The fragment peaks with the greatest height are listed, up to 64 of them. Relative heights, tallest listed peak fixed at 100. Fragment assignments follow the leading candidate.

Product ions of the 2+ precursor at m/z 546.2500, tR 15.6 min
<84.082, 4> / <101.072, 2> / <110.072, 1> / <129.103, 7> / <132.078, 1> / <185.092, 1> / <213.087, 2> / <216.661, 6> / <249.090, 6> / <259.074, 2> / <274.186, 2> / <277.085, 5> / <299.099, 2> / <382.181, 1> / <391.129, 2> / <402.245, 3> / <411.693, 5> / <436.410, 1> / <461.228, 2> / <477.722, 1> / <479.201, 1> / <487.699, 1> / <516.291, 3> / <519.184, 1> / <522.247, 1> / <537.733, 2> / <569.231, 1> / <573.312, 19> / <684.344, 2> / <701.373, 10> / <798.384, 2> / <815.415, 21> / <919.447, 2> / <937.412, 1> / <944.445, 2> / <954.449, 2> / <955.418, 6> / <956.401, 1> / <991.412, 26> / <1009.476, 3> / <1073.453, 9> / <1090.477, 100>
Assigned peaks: y7 815.415, y5 573.312, y6 701.373, a2 249.090, b2 277.085, y4 516.291, y3 402.245, y8 944.445, y7-NH3 798.384, y6-NH3 684.344, b3 391.129, y2 274.186, b2-H2O 259.074, imm. Q 101.072, parent-NH3 2+ 537.733, b2-CH4SO 213.087, b8-H2O 956.401, b4 519.184, b8-NH3 2+ 479.201
Proposed peptide: M[Oxidation]ENQGNQRV
Confidence: 99%
Alternatives: n/a
Formula: C41H70N16O17S; Mass error: +2.6 ppm; Cleavages seen: 7 of 8; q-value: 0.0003; Protein's organism: Homo sapiens

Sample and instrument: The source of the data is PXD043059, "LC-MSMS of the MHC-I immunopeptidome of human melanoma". Organism of origin: Homo sapiens. Recorded for this sample: extract: MHC class I immunoprecipitated peptides. Digestion protocol: none (no protease). Acquisition was done on orbitrap.